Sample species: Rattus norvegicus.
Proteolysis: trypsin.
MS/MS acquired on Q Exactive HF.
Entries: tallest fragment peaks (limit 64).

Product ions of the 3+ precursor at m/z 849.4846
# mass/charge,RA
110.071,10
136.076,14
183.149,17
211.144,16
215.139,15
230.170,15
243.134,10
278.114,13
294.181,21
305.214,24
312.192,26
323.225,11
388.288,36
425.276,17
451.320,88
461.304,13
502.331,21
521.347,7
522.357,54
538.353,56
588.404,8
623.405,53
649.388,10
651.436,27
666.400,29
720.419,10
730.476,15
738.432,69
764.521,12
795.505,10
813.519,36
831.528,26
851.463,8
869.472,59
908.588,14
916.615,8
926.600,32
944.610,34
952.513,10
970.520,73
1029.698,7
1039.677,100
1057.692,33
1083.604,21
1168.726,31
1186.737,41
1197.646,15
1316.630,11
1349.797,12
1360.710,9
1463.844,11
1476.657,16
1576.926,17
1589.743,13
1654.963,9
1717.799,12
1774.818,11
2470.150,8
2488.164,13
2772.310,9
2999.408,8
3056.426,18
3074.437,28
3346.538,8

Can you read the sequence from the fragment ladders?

Converting the precursor at m/z 849.4846 (3+) to neutral mass gives 2545.432 Da.

y series, C-terminal residue first, counted from water plus a proton (19.018):
y1 451.320: +432.302 = K(+304.21)
y2 522.357: +71.037 = A
y3 623.405: +101.048 = T
y4 738.432: +115.027 = D
y5 869.472: +131.040 = M
y6 970.520: +101.048 = T
y7 1083.604: +113.084 = L/I
y8 1197.646: +114.042 = N
y9 1360.710: +163.064 = Y
Whole peptide (MH+) minus the last y ion: 1185.73 = unidentified residues

The b ions, taken from the N-terminus, build up from a proton (1.007):
b 730.476: +729.469 = unidentified residues
b 831.528: +101.052 = T
b 944.610: +113.082 = L/I
b 1057.692: +113.082 = L/I
b 1186.737: +129.045 = E
b 1349.797: +163.060 = Y
b 1463.844: +114.047 = N
b 1576.926: +113.082 = L/I

Putting the steps together: <gap 729.469>TLLEYNLTMDTAK[+304.2071]. This is not a full sequence. Read L as L or I.

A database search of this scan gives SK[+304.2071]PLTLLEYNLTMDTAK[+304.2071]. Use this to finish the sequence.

729.469 = SK[+304.2071]PL (calculated 729.471)
Calculated mass 2545.432 Da; observed 2545.432 Da.

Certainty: very strong
Assignments: imm Y 136.076, internal PL-CO 183.149, internal PL 211.144, internal LT 215.139, internal LE 243.134, internal YN 278.114, internal PLT-H2O 294.181, tag ion 305.214, internal PLT 312.192, internal PLTL 425.276, y1 451.320, b2-H2O 502.331, y2 522.357, y3 623.405, b9-H2O++ 666.400, y4-H2O 720.419, b4 730.476, y4 738.432, b5-H2O 813.519, b5 831.528, y5-H2O 851.463, y5 869.472, a6 916.615, b6-H2O 926.600, b6 944.610, y6-H2O 952.513, y6 970.520, a7 1029.698, b7-H2O 1039.677, b7 1057.692, y7 1083.604, b8-H2O 1168.726, b8 1186.737, y8 1197.646, b9 1349.797, y9 1360.710, b10 1463.844, b11 1576.926